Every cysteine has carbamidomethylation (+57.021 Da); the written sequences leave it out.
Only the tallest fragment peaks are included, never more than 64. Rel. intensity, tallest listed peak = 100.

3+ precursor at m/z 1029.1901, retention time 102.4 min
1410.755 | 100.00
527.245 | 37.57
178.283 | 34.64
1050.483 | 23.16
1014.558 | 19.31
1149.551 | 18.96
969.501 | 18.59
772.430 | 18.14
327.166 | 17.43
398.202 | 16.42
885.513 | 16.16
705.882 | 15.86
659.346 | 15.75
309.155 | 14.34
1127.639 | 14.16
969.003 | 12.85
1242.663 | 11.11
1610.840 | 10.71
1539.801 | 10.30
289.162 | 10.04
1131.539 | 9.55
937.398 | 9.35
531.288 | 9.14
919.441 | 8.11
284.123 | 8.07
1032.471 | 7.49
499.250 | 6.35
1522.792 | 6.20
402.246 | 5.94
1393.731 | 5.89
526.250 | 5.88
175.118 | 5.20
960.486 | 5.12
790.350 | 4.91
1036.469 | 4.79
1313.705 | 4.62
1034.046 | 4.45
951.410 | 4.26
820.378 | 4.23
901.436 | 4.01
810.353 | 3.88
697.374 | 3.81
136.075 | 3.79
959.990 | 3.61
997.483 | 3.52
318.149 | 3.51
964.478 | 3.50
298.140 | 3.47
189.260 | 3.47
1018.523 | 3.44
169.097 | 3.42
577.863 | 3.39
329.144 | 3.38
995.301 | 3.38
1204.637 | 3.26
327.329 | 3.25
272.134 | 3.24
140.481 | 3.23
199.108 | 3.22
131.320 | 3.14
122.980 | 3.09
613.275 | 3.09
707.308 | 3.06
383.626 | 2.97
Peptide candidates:
* VMSEM[+15.9949]LTELVPTQAEPADLELLQELNR (0.90)
* VM[+15.9949]SEMLTELVPTQAEPADLELLQELNR (0.10)
Modified residues: oxidation on M5
Molecular formula: C132H221N33O47S2
Cleavages seen: 19 of 26
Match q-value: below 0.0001
From protein: Target of Myb1 membrane trafficking protein (TOM1, O60784)
Location: 233-259
Taxon: Homo sapiens
Precursor neutral mass: 3084.548 Da
Order taken from the database: V1-S3, E4-L6, T7-E8, P11-Q13
Fragment annotation, taking the likeliest candidate:
- 1410.76: y12
- 527.25: int. PTQAE
- 1050.48: b9
- 1014.56: y8
- 1149.55: b10
- 969.50: y17^2 iso1
- 772.43: y6
- 327.17: int. PTQ
- 398.20: int. PTQA
- 885.51: y7
- 705.88: y12^2
- 659.35: y5
- 309.16: int. PTQ-H2O
- 1127.64: y9
- 969.00: y17^2
- 1242.66: y10
- 1610.84: y14
- 1539.80: y13
- 289.16: y2
- 1131.54: b10-H2O
- 937.40: b8
- 531.29: y4
- 284.12: int. PAD
- 1032.47: b9-H2O
- 402.25: y3
- 1393.73: y12-NH3
- 526.25: int. PADLE
- 175.12: y1
- 960.49: y17-NH3^2
- 790.35: b7-H2O
- 1313.71: y11
- 697.37: y12-NH3^2
- 959.99: y17-H2O^2
- 318.15: b3
- 298.14: int. AEP
- 169.10: int. PA
- 329.14: int. QAE
- 272.13: y2-NH3
- 199.11: int. PT
- 707.31: b6

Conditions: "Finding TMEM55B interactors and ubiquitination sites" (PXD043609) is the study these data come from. Origin (species): Homo sapiens. Conditions of this sample: strain: U2OS; material: cells; genotype: overexpression of TMEM55B-GFP; extract: GFP immunoprecipitation, gel bands. The proteins had been digested by trypsin. Fragment spectra were generated by HCD and measured on Orbitrap Fusion Lumos.